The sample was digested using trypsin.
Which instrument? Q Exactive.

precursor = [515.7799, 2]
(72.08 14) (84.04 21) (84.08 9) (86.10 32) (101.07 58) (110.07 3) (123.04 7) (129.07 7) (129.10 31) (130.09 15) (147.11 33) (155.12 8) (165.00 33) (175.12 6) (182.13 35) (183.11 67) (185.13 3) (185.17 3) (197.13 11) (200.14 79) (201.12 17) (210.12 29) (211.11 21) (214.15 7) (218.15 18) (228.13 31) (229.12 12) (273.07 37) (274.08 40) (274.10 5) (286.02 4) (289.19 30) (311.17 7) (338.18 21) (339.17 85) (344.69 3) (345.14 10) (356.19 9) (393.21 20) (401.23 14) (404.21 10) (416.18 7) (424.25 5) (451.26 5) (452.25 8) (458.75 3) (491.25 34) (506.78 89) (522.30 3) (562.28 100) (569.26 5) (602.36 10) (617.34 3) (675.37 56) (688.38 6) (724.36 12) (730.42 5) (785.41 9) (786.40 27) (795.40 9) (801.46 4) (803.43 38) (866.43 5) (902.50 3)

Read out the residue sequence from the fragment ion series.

The precursor has m/z 515.7799 and charge 2+, which gives a neutral mass of 1029.545 Da.

y-ion series, C-terminus onward, starting at 19.018 (water plus a proton):
y1 147.11: +128.09 = K
y2 218.15: +71.04 = A
y3 289.19: +71.04 = A
y4 404.21: +115.02 = D
y5 491.25: +87.04 = S
y6 562.28: +71.03 = A
y7 675.37: +113.09 = L/I
y8 803.43: +128.06 = Q
y9 902.50: +99.07 = V
MH+ exceeds the last y ion by 128.05, corresponding to Q

Here is the b series, read from the N-terminus and starting from a proton (1.007):
b2 228.13: +227.12 = a gap that may be A + R, or L/I + N, or Q + V (this step gives no order)
b3 356.19: +128.06 = Q

Match = QVQIASDAAK, mass (calc.) = 1029.545 Da. The steps do not tell L from I, so the letters chosen there are not shown by the ladders.

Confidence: 99%
What each peak is:
* 147.11 = y1
* 218.15 = y2
* 289.19 = y3
* 404.21 = y4
* 491.25 = y5
* 562.28 = y6
* 675.37 = y7
* 803.43 = y8
* 902.50 = y9
* 228.13 = b2
* 356.19 = b3
* 129.10 = y1-H2O
* 130.09 = y1-NH3
* 201.12 = y2-NH3
* 785.41 = y8-H2O
* 786.40 = y8-NH3
* 393.21 = y8-H2O++
* 210.12 = b2-H2O
* 211.11 = b2-NH3
* 339.17 = b3-NH3
* 451.26 = b4-H2O
* 452.25 = b4-NH3
* 522.30 = b5-H2O
* 724.36 = b7-H2O
* 795.40 = b8-H2O
* 866.43 = b9-H2O
* 101.07 = a1
* 200.14 = a2
* 506.78 = precursor-H2O++
* 185.13 = int(IA)
* 274.10 = int(ASD)
* 345.14 = int(ASDA)
* 72.08 = imm V
* 84.04 = imm Q-NH3
* 84.08 = imm K-NH3
* 86.10 = imm L/I